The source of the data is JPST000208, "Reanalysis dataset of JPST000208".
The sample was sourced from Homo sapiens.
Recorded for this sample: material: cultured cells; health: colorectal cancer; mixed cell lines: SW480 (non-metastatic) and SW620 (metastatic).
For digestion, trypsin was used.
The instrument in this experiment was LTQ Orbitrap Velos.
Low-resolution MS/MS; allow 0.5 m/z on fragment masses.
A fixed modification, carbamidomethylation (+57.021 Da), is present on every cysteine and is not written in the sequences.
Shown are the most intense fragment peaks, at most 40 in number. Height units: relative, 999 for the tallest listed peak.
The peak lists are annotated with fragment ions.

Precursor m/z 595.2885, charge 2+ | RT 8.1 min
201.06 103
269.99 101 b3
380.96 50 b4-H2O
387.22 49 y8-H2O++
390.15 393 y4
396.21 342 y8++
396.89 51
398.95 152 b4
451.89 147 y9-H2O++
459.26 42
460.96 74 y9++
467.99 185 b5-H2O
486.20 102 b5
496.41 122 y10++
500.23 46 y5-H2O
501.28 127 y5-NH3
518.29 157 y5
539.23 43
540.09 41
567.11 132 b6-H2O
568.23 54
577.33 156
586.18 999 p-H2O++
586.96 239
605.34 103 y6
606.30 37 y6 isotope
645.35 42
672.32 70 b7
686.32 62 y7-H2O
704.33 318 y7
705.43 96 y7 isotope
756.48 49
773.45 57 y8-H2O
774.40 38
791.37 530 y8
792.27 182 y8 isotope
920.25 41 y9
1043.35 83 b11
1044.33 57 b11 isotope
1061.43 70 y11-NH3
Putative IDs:
1. (-17.03)-QSAESVSKGGEK	probable, 90%
Mods: cyclisation to pyroglutamate on the N-terminus | Formula: C48H80N14O21 | Calculated monoisotopic mass: 1188.5622 Da | Intensity explained: 85% | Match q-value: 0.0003 | Protein's organism: Homo sapiens | Order not shown by the fragments: Q1-S2, G9-E11